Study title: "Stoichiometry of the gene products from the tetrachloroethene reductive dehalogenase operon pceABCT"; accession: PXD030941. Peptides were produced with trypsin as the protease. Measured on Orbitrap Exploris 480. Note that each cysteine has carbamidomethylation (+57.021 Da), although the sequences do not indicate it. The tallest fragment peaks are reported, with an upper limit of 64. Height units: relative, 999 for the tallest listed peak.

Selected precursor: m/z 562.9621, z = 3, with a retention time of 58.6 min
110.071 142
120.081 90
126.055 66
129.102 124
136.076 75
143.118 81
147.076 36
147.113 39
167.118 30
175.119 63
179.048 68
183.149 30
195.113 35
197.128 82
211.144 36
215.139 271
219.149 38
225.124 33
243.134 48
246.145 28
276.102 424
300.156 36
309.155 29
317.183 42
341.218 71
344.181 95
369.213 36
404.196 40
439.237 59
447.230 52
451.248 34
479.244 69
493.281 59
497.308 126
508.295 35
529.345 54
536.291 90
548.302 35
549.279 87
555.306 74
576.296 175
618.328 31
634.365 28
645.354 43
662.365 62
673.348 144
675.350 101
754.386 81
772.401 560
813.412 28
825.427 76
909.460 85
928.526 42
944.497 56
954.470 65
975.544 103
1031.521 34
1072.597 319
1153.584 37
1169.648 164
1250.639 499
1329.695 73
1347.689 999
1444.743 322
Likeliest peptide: ELPPPMLHPGTLKPC (99%)
PTMs: only the fixed ones
Elemental formula: C76H123N19O20S2
Error: +0.7 ppm
Intensity explained: 64%
Cleavages seen: 11 of 14
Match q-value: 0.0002
Cleavage: one end was not made by the enzyme
Residues whose order the peaks leave open: E1-L2, M6-L7, T11-L12
Annotated peaks:
- immonium H, 110.071
- int PP-CO, 167.118
- y1, 179.048
- int LP-CO, 183.149
- int PP, 195.113
- int LP, 211.144
- a2, 215.139
- b2-H2O, 225.124
- b2, 243.134
- y2, 276.102
- int PGTL, 369.213
- y3, 404.196
- int PPML, 439.237
- int PMLH, 479.244
- int PGTLK, 497.308
- int PPPML, 536.291
- int PPMLH, 576.296
- y5, 618.328
- int PPPMLH, 673.348
- y6, 675.350
- y7-H2O, 754.386
- y7, 772.401
- y8, 909.460
- y10, 1153.584
- y11, 1250.639
- y12, 1347.689
- y13, 1444.743